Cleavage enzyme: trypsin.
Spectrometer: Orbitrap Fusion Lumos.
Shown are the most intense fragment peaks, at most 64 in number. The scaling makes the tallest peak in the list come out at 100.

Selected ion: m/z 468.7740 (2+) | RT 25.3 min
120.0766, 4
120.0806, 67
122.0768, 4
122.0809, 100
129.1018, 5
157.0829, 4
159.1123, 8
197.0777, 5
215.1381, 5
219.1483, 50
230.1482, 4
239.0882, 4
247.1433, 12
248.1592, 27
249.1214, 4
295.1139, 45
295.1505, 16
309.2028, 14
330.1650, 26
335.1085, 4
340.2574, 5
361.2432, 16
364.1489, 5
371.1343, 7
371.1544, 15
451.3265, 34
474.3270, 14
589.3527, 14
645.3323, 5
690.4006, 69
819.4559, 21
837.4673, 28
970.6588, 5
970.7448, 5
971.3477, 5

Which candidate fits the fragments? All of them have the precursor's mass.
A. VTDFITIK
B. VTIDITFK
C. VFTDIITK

C, i.e. VFTDIITK. In terms of matched b and y ions, the counts are 3 for A, 1 for B and 7 for C.

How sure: firm
Peak annotations: 120.0806 [F immonium] | 129.1018 [y1-H2O] | 215.1381 [int(IT)] | 219.1483 [a2] | 230.1482 [y2-H2O] | 247.1433 [b2] | 248.1592 [y2] | 249.1214 [int(FT)] | 330.1650 [int(TDI)] | 361.2432 [y3] | 364.1489 [int(FTD)] | 474.3270 [y4] | 589.3527 [y5] | 690.4006 [y6] | 819.4559 [y7-H2O] | 837.4673 [y7]